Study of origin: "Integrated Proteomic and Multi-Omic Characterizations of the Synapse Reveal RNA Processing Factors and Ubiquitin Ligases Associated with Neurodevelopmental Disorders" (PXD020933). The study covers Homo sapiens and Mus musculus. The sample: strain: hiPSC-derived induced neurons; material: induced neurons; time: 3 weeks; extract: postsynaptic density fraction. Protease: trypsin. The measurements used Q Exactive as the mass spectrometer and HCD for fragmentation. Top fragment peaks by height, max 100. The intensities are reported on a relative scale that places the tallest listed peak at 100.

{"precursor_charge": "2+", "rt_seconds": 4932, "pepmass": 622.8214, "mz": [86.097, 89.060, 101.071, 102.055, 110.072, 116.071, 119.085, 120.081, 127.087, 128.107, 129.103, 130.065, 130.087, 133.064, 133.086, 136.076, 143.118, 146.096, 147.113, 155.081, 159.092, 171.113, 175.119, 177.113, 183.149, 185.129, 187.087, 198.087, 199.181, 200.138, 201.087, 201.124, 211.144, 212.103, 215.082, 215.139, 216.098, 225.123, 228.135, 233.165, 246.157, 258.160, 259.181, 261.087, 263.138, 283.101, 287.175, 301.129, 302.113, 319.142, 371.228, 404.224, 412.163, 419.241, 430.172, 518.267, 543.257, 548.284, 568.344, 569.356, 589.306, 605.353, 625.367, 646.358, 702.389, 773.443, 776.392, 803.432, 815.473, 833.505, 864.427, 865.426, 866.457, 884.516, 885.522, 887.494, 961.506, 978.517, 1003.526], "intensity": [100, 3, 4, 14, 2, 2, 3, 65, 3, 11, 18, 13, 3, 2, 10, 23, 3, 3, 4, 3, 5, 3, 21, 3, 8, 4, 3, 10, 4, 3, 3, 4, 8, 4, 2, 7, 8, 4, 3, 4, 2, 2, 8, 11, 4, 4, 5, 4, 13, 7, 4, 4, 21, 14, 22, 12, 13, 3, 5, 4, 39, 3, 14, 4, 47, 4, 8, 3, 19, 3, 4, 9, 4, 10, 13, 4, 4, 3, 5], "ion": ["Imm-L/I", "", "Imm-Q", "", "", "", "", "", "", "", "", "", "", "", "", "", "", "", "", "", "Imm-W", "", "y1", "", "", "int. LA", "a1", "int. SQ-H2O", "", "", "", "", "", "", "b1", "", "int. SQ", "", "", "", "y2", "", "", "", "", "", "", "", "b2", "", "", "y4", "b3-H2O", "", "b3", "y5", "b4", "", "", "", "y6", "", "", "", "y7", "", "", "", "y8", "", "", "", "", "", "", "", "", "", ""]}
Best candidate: (+27.99)-WSQLLANSAAR
ID confidence: 90%
Mass error: -2.2 ppm
Intensity explained: 46%
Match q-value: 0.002
Protein: Spectrin alpha chain, non-erythrocytic 1 (SPTAN1, Q13813)
Organism: Homo sapiens
Precursor neutral mass: 1243.628 Da
Residues whose order the peaks leave open: S8-A9